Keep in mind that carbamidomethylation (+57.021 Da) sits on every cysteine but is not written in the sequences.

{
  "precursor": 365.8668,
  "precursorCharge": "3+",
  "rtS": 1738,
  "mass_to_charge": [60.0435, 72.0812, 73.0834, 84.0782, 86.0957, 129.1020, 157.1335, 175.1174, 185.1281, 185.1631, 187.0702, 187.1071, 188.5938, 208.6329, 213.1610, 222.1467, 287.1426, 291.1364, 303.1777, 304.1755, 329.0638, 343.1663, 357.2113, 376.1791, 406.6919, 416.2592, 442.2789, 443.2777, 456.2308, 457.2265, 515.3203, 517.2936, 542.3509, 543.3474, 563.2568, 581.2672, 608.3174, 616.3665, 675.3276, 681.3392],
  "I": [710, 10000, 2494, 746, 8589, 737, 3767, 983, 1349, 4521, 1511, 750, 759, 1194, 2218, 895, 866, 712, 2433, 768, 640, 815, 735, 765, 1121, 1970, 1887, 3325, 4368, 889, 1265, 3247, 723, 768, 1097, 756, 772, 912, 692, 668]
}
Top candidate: AGTSYSLLQR
Conf.: possible
Neutral mass: 1094.579 Da
Explained peaks: 60.0435: immonium S; 86.0957: immonium L/I; 175.1174: y1; 208.6329: y3^2; 303.1777: y2; 416.2592: y3; 616.3665: y5

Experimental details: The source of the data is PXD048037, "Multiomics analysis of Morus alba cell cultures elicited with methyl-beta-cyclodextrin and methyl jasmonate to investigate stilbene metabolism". The sample under study is from Morus alba. Protein digestion was performed with trypsin. Data were collected with CID fragmentation on 6550 iFunnel Q-TOF LC/MS.